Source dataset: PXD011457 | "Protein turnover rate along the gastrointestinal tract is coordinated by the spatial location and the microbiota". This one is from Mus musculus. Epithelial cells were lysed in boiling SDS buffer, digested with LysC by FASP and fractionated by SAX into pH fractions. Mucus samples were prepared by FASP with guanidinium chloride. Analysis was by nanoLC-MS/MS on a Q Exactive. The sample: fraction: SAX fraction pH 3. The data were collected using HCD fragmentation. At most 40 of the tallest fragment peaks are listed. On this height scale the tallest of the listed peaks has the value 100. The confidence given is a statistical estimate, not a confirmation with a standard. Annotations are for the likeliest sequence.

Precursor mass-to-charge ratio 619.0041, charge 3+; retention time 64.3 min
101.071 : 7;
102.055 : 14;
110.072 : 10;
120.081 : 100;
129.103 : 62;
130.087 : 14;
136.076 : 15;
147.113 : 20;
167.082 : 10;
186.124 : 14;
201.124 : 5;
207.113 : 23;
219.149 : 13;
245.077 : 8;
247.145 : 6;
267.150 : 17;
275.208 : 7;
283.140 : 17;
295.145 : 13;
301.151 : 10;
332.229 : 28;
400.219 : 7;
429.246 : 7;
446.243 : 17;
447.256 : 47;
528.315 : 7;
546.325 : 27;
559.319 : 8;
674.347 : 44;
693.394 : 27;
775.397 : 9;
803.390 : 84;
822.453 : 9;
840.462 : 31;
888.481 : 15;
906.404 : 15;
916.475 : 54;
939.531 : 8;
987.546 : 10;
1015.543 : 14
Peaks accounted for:
ion	m/z
immonium E	102.055
immonium F	120.081
y1-H2O+	129.103
y1-NH3+	130.087
y1+	147.113
internal GK	186.124
internal TV	201.124
internal VF-CO	219.149
internal DE	245.077
internal VF	247.145
internal FF-CO	267.150
y2+	275.208
internal FF	295.145
internal N(+0.98)GK	301.151
y3+	332.229
internal VN(+0.98)GK	400.219
y4-H2O+	429.246
y4+	447.256
y5+	546.325
b5+	559.319
b6+	674.347
y6+	693.394
a7+	775.397
b7+	803.390
y7+	840.462
a8+	888.481
b8+	916.475
y8+	939.531
a9+	987.546
b9+	1015.543
First choice: TRTTVDELVFFVN(+0.98)GKK
Probability: 99%
Mods: deamidation on N13 | Elemental formula: C84H135N21O26 | Calculated mass: 1853.9887 Da | Error: +0.9 ppm | Matched intensity: 85% | Backbone bonds with an ion: 11 of 15 | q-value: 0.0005 | Protein: Xanthine dehydrogenase/oxidase (Xdh, Q00519) | Residues: 2-17 | Organism: Mus musculus | Order taken from the database: T1-V5